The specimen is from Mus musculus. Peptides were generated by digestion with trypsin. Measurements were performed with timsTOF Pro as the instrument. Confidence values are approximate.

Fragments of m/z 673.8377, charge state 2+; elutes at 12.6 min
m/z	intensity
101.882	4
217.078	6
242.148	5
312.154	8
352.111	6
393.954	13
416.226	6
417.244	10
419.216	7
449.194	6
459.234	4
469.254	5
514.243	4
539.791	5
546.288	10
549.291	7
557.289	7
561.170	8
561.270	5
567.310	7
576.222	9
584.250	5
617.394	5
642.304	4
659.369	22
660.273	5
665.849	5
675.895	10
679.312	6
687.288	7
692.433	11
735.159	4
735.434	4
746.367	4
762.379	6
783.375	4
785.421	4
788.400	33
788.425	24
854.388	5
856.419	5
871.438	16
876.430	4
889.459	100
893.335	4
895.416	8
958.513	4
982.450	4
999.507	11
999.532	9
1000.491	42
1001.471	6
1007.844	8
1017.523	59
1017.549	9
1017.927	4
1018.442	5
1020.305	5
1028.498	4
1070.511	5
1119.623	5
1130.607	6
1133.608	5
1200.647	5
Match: DTLQTELEELR, 99%
Chemical formula: C56H95N15O23
Error: -8.7 ppm
Backbone bonds with an ion: 7 of 10
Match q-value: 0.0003
Protein: Coiled-coil domain-containing protein 13 (Ccdc13, D3YV10)
Fragment matches: 217.078 b2 | 242.148 internal LQ | 312.154 b3-H2O | 417.244 y3 | 546.288 y4 | 557.289 y9-NH3^2 | 659.369 y5 | 783.375 b7-H2O | 788.425 y6 | 871.438 y7-H2O | 889.459 y7 | 999.507 y8-H2O | 1000.491 y8-NH3 | 1017.523 y8 | 1130.607 y9